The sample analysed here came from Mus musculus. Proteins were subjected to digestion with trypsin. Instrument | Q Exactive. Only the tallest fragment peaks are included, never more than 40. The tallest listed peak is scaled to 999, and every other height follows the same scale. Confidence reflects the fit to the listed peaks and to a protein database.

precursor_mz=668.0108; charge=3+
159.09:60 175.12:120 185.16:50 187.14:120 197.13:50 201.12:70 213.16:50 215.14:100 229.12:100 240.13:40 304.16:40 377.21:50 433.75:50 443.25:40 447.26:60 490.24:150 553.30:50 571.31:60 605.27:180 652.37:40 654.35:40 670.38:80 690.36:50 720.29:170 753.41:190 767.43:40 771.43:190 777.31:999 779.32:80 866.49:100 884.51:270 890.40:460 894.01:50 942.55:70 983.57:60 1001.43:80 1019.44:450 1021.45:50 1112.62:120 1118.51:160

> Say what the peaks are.
y1: 175.12
y2: 304.16
y3: 490.24
y4: 605.27
y5: 720.29
y6: 777.31
y7: 890.40
y8: 1019.44
y9: 1118.51
b5: 571.31
b6: 670.38
b7: 771.43
b8: 884.51
b9: 983.57
b10: 1112.62
y8-H2O: 1001.43
b2-H2O: 240.13
b5-H2O: 553.30
b6-H2O: 652.37
b7-H2O: 753.41
b7-H2O++: 377.21
b8-H2O: 866.49
b8-H2O++: 433.75
internal IV-CO: 185.16
internal TL-CO: 187.14
internal TL-H2O: 197.13
internal VT: 201.12
internal IV: 213.16
internal TL: 215.14
internal VE: 229.12
internal TLVE: 443.25
W immonium: 159.09

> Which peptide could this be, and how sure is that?
EKEAIVTLVELGDDWER (99%)

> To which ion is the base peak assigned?
m/z 777.31 is labelled y6, which refers to the last 6 residues (GDDWER), charge 1+.